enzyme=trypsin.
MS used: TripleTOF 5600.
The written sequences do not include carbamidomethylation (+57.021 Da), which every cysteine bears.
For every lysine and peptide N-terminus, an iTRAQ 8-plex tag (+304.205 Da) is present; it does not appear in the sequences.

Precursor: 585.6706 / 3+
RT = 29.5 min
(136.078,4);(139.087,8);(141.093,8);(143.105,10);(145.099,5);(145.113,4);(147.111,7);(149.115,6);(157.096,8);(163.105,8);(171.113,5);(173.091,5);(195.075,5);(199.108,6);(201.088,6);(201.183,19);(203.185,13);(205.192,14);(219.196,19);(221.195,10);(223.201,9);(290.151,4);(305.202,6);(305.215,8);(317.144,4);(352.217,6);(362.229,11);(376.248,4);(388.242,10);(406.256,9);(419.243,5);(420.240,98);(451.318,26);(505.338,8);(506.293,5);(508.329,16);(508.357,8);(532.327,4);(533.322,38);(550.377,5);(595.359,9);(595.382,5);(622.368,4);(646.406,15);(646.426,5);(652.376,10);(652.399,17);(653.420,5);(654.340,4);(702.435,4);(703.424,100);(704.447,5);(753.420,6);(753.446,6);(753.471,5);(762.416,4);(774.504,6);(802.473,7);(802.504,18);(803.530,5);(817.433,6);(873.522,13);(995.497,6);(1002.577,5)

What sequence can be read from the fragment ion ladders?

The neutral mass calculated from the precursor m/z 585.6706 and charge 3+ is 1753.990 Da.

Take water plus a proton (19.018) as the start and read the y series from the C-terminus:
y1 451.318: +432.300 = K(+304.21)
y3 595.382: +144.064 = possibly G + S (order not shown)
y4 652.399: +57.017 = G
y5 753.446: +101.047 = T
Gap between the last y ion and the whole peptide (MH+): 1001.55 = residues not identified by this step

b series, reading in from the N-terminus, initial value a proton (1.007):
b1 420.240: +419.233 = D with the terminal +304.21
b2 533.322: +113.082 = L/I
b3 646.406: +113.084 = L/I
b4 703.424: +57.018 = G
b5 802.504: +99.080 = V
b6 873.522: +71.018 = A
b7 1002.577: +129.055 = E

Reading, N- to C-terminus: DLLGVAETG[144.064 Da]K (unresolved stretches are given as masses). L stands for leucine or isoleucine, which have the same mass.

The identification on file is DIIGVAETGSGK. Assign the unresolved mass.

144.064: SG, 144.053 by calculation
Total: 1754.004 Da calculated, 1753.990 Da from the precursor.

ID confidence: 99%
Peak assignments:
* 157.096 = int GV
* 171.113 = int IG
* 173.091 = int AE-CO
* 201.088 = int AE
* 305.215 = tag ion
* 420.240 = b1
* 451.318 = y1
* 505.338 = a2
* 533.322 = b2
* 595.382 = y3
* 646.406 = b3
* 652.399 = y4
* 703.424 = b4
* 753.446 = y5
* 774.504 = a5
* 802.504 = b5
* 873.522 = b6
* 1002.577 = b7